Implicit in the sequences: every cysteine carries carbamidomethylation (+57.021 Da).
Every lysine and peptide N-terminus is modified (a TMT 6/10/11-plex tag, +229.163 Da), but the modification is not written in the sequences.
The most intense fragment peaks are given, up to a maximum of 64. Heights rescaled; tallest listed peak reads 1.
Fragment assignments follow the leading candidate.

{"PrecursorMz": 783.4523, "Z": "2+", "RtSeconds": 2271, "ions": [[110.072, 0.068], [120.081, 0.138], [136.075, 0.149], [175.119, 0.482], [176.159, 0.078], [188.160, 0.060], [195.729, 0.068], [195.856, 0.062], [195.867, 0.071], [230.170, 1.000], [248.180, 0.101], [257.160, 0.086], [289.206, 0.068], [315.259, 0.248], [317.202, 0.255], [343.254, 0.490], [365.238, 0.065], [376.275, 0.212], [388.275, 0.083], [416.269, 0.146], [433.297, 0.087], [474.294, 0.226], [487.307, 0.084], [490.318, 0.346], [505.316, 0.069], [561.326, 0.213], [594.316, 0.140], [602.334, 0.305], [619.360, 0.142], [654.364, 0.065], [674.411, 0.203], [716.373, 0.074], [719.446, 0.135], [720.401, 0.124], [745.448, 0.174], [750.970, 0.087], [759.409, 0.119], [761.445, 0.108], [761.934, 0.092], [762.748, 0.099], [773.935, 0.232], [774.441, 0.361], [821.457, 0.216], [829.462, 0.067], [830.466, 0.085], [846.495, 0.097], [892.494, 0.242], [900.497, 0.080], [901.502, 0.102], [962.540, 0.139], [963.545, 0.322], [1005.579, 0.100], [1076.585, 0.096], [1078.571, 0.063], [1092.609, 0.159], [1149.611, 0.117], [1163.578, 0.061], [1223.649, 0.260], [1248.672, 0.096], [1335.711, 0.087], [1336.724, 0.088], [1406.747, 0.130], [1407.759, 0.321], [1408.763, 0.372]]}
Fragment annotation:
376.275	y1 +K
433.297	y2 +G
490.318	y3 +G
619.360	y4 +E
821.457	y6 +TT
892.494	y7 +A
1005.579	y8 +L
1092.609	y9 +S
1223.649	y10 +M
343.254	b1 +I
474.294	b2 +M
561.326	b3 +S
674.411	b4 +L
745.448	b5 +A
846.495	b6 +T
1076.585	b8 +TE
416.269	y2-NH3
602.334	y4-NH3
315.259	a1
774.441	precursor-H2O²⁺
230.170	intact tag
Top hit: IMSLATTEGGK, probability 99%
Calculated mass: 1564.8900 Da
Protein match: Phosphoenolpyruvate-protein phosphotransferase (ptsP, A0A6P1ZKA8)
Residues: 182-192
Organism: Oceanidesulfovibrio marinus
Neutral mass: 1564.890 Da

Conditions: The biological source of the sample is Oceanidesulfovibrio marinus. The sample: run type: fraction series; strain: CS1; material: cells. The peptides come from proteins digested with trypsin. MS instrument: Q Exactive Plus | fragmentation: HCD.